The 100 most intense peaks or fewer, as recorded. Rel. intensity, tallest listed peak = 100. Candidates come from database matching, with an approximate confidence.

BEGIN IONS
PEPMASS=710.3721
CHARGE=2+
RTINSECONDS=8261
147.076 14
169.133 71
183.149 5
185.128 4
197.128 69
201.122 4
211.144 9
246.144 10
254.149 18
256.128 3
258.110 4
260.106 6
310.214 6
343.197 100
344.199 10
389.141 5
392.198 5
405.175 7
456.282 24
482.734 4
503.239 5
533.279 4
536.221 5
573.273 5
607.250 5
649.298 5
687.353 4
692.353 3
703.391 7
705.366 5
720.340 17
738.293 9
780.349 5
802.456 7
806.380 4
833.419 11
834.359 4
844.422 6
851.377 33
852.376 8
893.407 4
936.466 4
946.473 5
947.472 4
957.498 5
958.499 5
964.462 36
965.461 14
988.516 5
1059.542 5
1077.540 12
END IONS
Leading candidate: LAMQEFMILPVGA (very high)
Monoisotopic mass: 1418.7302 Da
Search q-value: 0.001
Specificity: one end was not made by the enzyme
Order taken from the database: L1-A2, M3-E5, G12-A13
Matched peaks:
147.076: y2
246.144: y3
343.197: y4
456.282: y5
185.128: b2
573.273: b5
720.340: b6
851.377: b7
964.462: b8
1077.540: b9
834.359: b7-NH3
1059.542: b9-H2O
936.466: a8
169.133: internal PV-CO
183.149: internal LP-CO
197.128: internal PV
211.144: internal LP
254.149: internal PVG
258.110: internal QE
260.106: internal MQ
310.214: internal LPV
392.198: internal FMI
405.175: internal QEF
344.199: y4 13C
852.376: b7 13C
965.461: b8 13C

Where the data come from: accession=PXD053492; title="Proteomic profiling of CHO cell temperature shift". Biological source: Cricetulus griseus. Sample conditions: strain: CHO-K1 (monoclonal antibody producing); material: cells; medium: SFM-II; treatment: temperature shift to 31 °C. The digesting enzyme was trypsin. Fragmentation by HCD; spectra measured on Orbitrap Eclipse.